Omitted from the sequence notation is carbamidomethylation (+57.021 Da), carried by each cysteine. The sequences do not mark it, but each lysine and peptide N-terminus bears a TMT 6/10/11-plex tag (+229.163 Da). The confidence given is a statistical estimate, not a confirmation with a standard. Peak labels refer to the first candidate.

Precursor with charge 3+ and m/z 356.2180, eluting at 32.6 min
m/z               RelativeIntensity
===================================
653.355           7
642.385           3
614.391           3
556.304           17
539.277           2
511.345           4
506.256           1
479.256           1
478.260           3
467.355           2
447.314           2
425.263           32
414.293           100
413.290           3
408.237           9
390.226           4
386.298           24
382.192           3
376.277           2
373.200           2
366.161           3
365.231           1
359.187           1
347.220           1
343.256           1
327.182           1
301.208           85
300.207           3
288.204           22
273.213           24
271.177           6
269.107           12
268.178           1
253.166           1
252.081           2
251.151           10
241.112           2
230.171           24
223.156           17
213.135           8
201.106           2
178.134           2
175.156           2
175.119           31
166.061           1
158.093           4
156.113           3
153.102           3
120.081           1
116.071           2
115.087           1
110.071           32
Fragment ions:
ion	m/z
immonium H	110.07
y1-NH3	158.09
y1	175.12
y3 2+	213.14
internal-HI-CO	223.16
whole tag	230.17
internal-MH-CO	241.11
internal-HI	251.15
internal-MH	269.11
y2-NH3	271.18
a1	273.21
y2	288.20
b1	301.21
y5 2+	327.18
internal-PMH	366.16
internal-MHI	382.19
a2	386.30
b5 2+	390.23
y3-NH3	408.24
b2	414.29
y3	425.26
b3	511.35
y4-NH3	539.28
y4	556.30
a4	614.39
b4	642.39
y5	653.36
Sequences that fit:
1. ALPMHIR [0.99]
Molecular formula: C45[13C]4H84N13[15N]O10S
Calculated mass: 1065.6320 Da
Error: +0.2 ppm
Cleavages seen: 6 of 6
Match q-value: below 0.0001
Neutral mass: 1065.632 Da
Order taken from the database: none

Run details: The sample is from Homo sapiens. Digestion protease: trypsin. MS2 spectra: HCD, acquired on Orbitrap Fusion Lumos.